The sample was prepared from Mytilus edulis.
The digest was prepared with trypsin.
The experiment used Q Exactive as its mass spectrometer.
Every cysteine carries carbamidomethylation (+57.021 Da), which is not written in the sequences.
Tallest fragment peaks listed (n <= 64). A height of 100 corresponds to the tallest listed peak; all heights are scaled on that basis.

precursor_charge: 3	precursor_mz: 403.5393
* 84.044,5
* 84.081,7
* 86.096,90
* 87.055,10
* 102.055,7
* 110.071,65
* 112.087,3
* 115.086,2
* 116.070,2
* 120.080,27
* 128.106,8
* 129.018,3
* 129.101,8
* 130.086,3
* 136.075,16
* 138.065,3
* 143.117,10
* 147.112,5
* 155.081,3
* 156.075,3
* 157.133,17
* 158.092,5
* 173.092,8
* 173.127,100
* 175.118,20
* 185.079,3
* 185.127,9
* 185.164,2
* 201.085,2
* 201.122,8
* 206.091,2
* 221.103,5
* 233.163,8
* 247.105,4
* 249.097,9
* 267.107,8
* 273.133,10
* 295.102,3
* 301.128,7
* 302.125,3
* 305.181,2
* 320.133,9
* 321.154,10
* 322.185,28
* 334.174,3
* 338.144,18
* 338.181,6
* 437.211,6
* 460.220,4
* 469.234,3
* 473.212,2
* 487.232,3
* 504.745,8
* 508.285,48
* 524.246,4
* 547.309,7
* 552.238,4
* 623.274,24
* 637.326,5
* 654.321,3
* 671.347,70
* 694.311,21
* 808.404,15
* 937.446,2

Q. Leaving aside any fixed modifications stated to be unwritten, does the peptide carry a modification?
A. No, there is none to report.

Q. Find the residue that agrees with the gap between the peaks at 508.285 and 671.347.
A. Between the peaks lies a gap of 163.062, matching tyrosine (Y), for which the residue mass is 163.063.

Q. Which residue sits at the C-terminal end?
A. Arginine, R.

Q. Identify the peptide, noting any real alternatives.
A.
* SLAEHYGIYR, 0.99

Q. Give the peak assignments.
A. 84.04 immonium E-H2O; 86.10 immonium L/I; 102.06 immonium E; 110.07 immonium H; 112.09 immonium R-NH3; 136.08 immonium Y; 157.13 int(LA-CO); 158.09 y1-NH3; 173.09 int(AE-CO); 173.13 a2; 175.12 y1; 185.13 int(LA); 201.09 int(AE); 201.12 b2; 249.10 int(EH-H2O); 267.11 int(EH); 273.13 int(HY-CO); 301.13 int(HY); 320.13 int(AEH-H2O); 321.15 y2-NH3; 334.17 int(YGI); 338.14 int(AEH); 338.18 y2; 460.22 y7-H2O(2+); 504.75 y8(2+); 508.29 y4; 654.32 y5-NH3; 671.35 y5; 808.40 y6; 937.45 y7

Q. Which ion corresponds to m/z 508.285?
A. Ion y4 is the peak at m/z 508.285: the last 4 residues (GIYR), charge 1+.